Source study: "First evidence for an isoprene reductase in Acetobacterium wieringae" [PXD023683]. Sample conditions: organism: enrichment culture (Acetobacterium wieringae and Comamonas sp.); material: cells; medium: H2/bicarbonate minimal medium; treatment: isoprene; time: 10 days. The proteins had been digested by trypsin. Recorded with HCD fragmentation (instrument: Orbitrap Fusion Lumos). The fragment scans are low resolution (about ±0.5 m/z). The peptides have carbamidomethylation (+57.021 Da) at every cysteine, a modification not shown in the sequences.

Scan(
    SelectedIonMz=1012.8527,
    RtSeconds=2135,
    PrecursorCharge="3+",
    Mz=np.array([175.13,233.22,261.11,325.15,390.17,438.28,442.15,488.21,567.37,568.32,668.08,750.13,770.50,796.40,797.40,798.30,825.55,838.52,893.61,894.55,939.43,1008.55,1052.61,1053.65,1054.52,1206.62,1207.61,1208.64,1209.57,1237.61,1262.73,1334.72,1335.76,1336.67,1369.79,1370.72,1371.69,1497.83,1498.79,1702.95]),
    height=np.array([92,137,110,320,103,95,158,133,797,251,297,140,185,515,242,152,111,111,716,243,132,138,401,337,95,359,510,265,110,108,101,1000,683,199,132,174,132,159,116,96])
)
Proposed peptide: DVSQGKPINIPINYYPNDDPTQPPVVR
Confidence in the match: fairly high, 90%
PTMs: none
Calculated monoisotopic mass: 3035.5352 Da
Error: +0.3 ppm
Matched intensity: 66%
Bond coverage: 12 of 26
Precursor neutral mass: 3035.536 Da
Residues the ladder does not order: D1-I8, P11-I12, N13-Y14, N17-D18, T21-Q22, P23-V26
Identified fragments: 175.13 = y1, 567.37 = y5, 568.32 = y5 M+1, 668.08 = y12²⁺, 770.50 = b14²⁺, 796.40 = y7, 797.40 = y7 M+1, 825.55 = b8, 893.61 = y8, 894.55 = y8 M+1, 939.43 = b9, 1008.55 = y9, 1052.61 = b10, 1053.65 = b10 M+1, 1237.61 = y11, 1262.73 = b12, 1334.72 = y12, 1335.76 = y12 M+1, 1497.83 = y13, 1498.79 = y13 M+1, 1702.95 = b15